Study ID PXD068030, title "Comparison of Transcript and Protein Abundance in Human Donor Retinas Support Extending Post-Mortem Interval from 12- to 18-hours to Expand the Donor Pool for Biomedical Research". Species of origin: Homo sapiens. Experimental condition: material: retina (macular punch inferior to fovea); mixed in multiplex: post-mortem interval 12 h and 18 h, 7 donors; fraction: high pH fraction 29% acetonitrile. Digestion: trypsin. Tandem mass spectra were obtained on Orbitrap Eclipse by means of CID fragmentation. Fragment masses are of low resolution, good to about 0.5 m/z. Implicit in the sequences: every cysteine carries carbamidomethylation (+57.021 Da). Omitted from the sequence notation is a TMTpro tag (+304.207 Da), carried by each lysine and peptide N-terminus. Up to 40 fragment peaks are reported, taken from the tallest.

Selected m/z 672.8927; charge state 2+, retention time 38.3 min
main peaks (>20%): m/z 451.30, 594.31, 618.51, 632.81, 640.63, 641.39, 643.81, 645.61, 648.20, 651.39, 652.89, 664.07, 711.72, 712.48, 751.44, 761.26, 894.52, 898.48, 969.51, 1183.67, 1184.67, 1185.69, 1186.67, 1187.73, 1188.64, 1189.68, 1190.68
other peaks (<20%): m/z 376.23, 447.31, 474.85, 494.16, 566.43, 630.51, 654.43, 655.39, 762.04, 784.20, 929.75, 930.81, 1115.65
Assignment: AAFGQDK
Assignment confidence: 0.99
Chemical formula: C48[13C]14H99N11[15N]4O17 | Theoretical neutral mass: 1343.7694 Da | Backbone bonds with an ion: 5 of 6 | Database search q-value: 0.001 | From protein: 26S proteasome non-ATPase regulatory subunit 2 (PSMD2, Q13200) | Residues: 383-389 | Species: Homo sapiens | Order not shown by the fragments: Q5-D6
Fragment assignments: 376.23 b1, 447.31 b2, 451.30 y1, 566.43 y2 or a3, 594.31 b3, 651.39 b4, 664.07 precursor-H2O²⁺, 751.44 y4, 894.52 b6, 898.48 y5, 969.51 y6